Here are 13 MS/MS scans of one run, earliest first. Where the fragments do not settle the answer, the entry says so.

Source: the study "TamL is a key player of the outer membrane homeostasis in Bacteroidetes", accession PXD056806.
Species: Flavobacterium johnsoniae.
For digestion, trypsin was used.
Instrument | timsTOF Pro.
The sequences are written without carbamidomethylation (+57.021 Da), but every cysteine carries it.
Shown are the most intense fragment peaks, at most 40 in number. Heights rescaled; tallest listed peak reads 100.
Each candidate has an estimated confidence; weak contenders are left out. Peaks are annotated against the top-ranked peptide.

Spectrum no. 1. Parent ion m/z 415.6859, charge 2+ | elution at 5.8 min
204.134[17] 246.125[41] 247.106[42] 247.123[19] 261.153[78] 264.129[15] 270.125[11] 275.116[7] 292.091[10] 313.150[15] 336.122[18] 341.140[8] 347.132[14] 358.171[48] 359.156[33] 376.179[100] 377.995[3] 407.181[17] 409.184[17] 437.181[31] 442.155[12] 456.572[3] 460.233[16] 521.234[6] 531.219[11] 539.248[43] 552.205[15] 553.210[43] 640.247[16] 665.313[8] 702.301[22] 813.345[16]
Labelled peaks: 702.301 y7, 204.134 y2
Peptide matches:
  QDGDPNGK [0.90]
PTMs: none
Monoisotopic mass: 829.3566 Da
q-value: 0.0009
Species: Flavobacterium johnsoniae

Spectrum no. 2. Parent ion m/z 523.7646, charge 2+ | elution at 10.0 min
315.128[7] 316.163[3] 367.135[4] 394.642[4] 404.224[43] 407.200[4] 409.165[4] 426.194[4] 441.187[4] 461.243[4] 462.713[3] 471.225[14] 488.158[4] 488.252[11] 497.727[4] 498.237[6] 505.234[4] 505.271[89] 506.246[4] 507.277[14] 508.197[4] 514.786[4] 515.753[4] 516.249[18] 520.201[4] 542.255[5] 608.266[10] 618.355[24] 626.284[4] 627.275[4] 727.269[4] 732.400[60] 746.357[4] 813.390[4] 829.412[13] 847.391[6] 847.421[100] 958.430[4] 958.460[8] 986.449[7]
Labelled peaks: 847.421 y7, 505.271 y4, 829.412 y7-H2O, 488.252 y4-NH3, 542.255 b6, 813.390 b8, 407.200 b8²⁺
Peptide matches:
  GAANVEDRSK [0.65]

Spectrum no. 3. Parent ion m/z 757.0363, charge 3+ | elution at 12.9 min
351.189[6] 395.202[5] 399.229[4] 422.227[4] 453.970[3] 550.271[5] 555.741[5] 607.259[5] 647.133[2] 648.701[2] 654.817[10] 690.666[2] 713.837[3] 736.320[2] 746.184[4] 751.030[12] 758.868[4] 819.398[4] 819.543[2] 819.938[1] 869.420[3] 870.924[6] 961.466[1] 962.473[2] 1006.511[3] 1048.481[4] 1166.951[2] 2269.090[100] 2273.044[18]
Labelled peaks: 2269.090 precursor, 751.030 precursor-H2O³⁺, 654.817 b12²⁺, 607.259 y5, 395.202 b4, 758.868 b14-NH3²⁺, 422.227 b8²⁺, 713.837 y12²⁺, 1006.511 b9, 869.420 y15²⁺, 736.320 y6, 961.466 y8
Peptide matches:
  VTGHHTPLYSTNPKEESTDR [0.90]
PTMs: none
Monoisotopic mass: 2268.0771 Da
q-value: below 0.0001
Species: Flavobacterium johnsoniae

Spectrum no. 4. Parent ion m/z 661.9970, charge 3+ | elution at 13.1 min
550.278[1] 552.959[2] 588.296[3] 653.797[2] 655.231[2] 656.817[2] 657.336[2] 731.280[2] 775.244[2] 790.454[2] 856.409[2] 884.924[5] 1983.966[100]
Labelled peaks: 1983.966 precursor, 884.924 y16²⁺, 588.296 y10²⁺, 856.409 y15²⁺, 656.817 y11²⁺
Peptide matches:
  SKGAQEAHEAIRPTDMSR [0.60]

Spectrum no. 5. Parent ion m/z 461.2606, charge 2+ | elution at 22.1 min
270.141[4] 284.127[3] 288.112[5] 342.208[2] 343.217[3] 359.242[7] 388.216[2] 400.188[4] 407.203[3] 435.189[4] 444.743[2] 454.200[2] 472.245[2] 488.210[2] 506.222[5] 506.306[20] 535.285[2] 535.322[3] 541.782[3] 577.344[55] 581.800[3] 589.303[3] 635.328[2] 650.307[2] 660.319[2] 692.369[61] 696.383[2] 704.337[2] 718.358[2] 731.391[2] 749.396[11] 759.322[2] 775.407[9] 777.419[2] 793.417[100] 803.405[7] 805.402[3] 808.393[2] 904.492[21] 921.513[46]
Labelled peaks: 793.417 y7, 692.369 y6, 577.344 y5, 921.513 precursor, 506.306 y4, 775.407 y7-H2O, 359.242 y3, 435.189 internal TDAF, 342.208 y3-NH3
Peptide matches:
  KTDAFALR [0.99]
PTMs: none
Monoisotopic mass: 920.5080 Da
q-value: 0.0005
Species: Flavobacterium johnsoniae

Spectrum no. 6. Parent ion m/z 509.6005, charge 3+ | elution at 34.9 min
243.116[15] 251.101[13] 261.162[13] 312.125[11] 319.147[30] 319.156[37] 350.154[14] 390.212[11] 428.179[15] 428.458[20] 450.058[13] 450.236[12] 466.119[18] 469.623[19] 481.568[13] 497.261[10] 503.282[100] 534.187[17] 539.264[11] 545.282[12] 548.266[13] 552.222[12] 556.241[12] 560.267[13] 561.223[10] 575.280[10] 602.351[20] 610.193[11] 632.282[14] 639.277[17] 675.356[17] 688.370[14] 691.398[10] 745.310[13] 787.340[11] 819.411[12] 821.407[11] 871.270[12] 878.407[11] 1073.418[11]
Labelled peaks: 503.282 y5, 319.156 y3, 602.351 y6, 639.277 internal PQYSY, 675.356 b6, 548.266 b10²⁺, 539.264 b10-H2O²⁺
Peptide matches:
  AKPQYSYSVALDGK [0.90]
PTMs: none
Monoisotopic mass: 1525.7777 Da
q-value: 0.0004

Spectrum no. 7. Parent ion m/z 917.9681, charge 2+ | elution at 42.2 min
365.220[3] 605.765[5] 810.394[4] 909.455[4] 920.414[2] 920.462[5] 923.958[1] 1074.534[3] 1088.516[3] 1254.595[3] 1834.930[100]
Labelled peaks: 1834.930 precursor, 909.455 precursor-NH3²⁺, 1088.516 y9, 365.220 y3
Peptide matches:
  KAFGTEICNHQAIAFK [0.60]

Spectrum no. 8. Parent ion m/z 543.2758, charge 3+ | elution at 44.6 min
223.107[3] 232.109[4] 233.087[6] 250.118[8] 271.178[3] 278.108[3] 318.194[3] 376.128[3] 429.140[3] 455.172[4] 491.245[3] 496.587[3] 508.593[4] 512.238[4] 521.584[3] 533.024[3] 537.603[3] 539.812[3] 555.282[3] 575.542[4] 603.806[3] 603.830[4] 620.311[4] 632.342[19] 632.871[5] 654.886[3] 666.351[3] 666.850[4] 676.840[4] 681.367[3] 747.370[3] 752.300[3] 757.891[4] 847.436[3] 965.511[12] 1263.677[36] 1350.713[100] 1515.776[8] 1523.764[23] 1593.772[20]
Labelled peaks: 1350.713 y13, 1263.677 y12, 632.342 y12²⁺, 965.511 y8, 250.118 a2, 603.830 y11²⁺, 666.850 y13-H2O²⁺, 278.108 b2, 847.436 y7-NH3, 537.603 precursor-NH3³⁺, 539.812 y9²⁺
Peptide matches:
  NYSGGAITTEFGVRR [0.90]
PTMs: none
Monoisotopic mass: 1626.8114 Da
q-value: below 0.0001
Species: Flavobacterium johnsoniae

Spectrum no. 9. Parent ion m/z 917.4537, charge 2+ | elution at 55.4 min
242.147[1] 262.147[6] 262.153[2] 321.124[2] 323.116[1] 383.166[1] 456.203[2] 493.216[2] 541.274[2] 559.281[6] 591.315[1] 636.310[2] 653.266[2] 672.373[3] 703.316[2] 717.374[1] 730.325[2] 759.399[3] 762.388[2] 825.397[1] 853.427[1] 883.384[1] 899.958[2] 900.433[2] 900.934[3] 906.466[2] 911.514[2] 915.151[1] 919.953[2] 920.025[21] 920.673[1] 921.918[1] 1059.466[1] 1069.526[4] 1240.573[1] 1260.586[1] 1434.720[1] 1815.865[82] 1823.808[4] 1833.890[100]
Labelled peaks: 1833.890 precursor, 559.281 y5, 1069.526 y9, 672.373 y6, 759.399 y7, 262.153 y2, 906.466 y8, 541.274 y5-H2O, 456.203 b8-NH3²⁺, 853.427 y15²⁺, 383.166 b4-H2O, 717.374 y12²⁺
Peptide matches:
  QGTNHNLYFSLPAESR [0.90]
PTMs: none
Monoisotopic mass: 1832.8806 Da
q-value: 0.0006
Species: Flavobacterium johnsoniae

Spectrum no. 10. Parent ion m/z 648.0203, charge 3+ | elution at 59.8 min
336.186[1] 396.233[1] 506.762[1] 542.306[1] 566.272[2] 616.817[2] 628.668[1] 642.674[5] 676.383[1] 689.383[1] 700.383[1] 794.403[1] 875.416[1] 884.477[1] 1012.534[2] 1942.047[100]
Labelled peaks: 1942.047 precursor, 1012.534 y8, 689.383 b7, 336.186 b7-H2O²⁺, 884.477 b16²⁺, 506.762 y8²⁺, 700.383 b13²⁺, 542.306 b6
Peptide matches:
  RVGGATFQIPMQIRPDR [0.90]
PTMs: none
Monoisotopic mass: 1941.0367 Da
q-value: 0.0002
Species: Flavobacterium johnsoniae

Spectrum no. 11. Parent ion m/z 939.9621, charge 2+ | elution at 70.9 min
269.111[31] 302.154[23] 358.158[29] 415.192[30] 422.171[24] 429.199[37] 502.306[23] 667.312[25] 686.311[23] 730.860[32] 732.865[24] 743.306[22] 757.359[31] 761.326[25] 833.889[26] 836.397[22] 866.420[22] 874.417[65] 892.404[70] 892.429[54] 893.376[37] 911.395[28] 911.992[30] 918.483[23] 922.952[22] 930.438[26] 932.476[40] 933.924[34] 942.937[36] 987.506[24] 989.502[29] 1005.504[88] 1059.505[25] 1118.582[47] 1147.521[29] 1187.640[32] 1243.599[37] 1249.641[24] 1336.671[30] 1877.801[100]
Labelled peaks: 1005.504 y9, 874.417 b9, 892.429 y8, 1118.582 y10, 415.192 b4, 1336.671 y12, 761.326 b8, 732.865 y14²⁺, 987.506 b10, 1249.641 y11, 743.306 b8-H2O
Peptide matches:
  NVNSGASMLLGPTM[+15.9949]DSLR [0.90]
PTMs: oxidation on M14
Monoisotopic mass: 1877.8975 Da
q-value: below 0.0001

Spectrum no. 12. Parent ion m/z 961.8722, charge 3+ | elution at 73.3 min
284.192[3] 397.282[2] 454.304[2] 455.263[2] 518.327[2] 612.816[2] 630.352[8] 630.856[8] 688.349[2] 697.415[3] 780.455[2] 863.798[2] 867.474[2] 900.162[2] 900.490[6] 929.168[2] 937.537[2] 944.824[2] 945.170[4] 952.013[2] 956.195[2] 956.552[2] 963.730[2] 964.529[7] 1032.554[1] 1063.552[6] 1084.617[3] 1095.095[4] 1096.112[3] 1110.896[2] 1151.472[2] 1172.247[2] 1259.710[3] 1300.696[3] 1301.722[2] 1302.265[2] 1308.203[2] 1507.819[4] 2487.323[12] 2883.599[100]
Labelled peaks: 2883.599 precursor, 2487.323 y23, 630.856 y11²⁺ isotope, 630.352 y11²⁺, 964.529 y18²⁺, 900.490 y17²⁺, 1507.819 b15-H2O, 1084.617 b10, 284.192 b3, 1259.710 y11, 1300.696 y24²⁺, 956.552 b9, 397.282 b4, 956.195 precursor-NH3³⁺, 518.327 y4, 454.304 b5, 867.474 y24³⁺
Peptide matches:
  VAIIGNQFIQPGSTVVPVPYVADKDKK [0.90]
PTMs: none
Monoisotopic mass: 2882.5906 Da
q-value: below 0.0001
Species: Flavobacterium johnsoniae

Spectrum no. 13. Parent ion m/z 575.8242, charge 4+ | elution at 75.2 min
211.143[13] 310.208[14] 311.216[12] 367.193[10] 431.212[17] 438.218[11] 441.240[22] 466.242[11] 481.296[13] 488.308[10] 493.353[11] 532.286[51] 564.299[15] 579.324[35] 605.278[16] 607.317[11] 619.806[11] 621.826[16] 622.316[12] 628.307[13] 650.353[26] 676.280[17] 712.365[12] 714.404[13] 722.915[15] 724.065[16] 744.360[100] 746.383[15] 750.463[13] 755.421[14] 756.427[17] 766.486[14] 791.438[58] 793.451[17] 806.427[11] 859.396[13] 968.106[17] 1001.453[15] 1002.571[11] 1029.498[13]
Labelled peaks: 744.360 y6, 791.438 b7, 532.286 y4, 650.353 y11²⁺, 310.208 internal PIV, 755.421 y13²⁺
Peptide matches:
  LAIDHQIPIVPIVFPDNKDR [0.60]